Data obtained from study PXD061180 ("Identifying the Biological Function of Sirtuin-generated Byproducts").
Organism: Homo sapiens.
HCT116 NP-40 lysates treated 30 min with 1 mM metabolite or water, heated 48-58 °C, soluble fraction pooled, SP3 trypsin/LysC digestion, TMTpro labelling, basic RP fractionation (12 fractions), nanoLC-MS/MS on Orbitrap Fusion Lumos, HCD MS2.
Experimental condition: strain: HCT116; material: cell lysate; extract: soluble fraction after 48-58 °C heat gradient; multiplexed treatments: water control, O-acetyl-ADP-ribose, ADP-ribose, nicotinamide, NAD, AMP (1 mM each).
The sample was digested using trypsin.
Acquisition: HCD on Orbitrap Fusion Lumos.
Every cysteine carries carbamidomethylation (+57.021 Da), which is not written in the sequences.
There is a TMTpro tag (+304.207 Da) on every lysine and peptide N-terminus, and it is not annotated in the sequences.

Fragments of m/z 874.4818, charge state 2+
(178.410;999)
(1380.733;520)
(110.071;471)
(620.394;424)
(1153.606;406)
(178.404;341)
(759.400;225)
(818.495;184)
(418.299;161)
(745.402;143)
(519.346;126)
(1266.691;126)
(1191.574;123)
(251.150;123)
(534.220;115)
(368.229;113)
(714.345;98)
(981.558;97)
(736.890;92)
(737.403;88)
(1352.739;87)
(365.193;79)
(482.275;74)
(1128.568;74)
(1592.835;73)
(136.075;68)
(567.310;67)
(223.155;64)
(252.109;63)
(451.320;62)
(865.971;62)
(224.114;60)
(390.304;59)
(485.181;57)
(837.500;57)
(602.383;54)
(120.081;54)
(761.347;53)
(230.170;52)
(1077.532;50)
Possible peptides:
1. LTTPTYGDLNHLV (prob. 0.99)
Modified residues: only the fixed ones | Molecular formula: C73[13C]7H127N17[15N]2O24 | Calculated monoisotopic mass: 1746.9477 Da | Precursor error: +0.8 ppm | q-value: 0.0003 | Neutral mass: 1746.949 Da
Labelled peaks:
(178.410;999) [?]
(1380.733;520) [b10]
(110.071;471) [Imm-H]
(620.394;424) [b3]
(1153.606;406) [b8]
(178.404;341) [?]
(759.400;225) [b11²⁺]
(818.495;184) [b5]
(418.299;161) [b1]
(745.402;143) [?]
(519.346;126) [b2]
(1266.691;126) [b9]
(1191.574;123) [?]
(251.150;123) [internal HL]
(534.220;115) [internal PTYGD]
(368.229;113) [y3]
(714.345;98) [?]
(981.558;97) [b6]
(736.890;92) [?]
(737.403;88) [?]
(1352.739;87) [a10]
(365.193;79) [internal LNH]
(482.275;74) [y4]
(1128.568;74) [y10]
(1592.835;73) [?]
(136.075;68) [Imm-Y]
(567.310;67) [?]
(223.155;64) [internal HL-CO]
(252.109;63) [internal NH]
(451.320;62) [?]
(865.971;62) [p-NH3²⁺]
(224.114;60) [internal NH-CO]
(390.304;59) [a1]
(485.181;57) [?]
(837.500;57) [?]
(602.383;54) [b3-H2O]
(120.081;54) [?]
(761.347;53) [?]
(230.170;52) [?]
(1077.532;50) [?]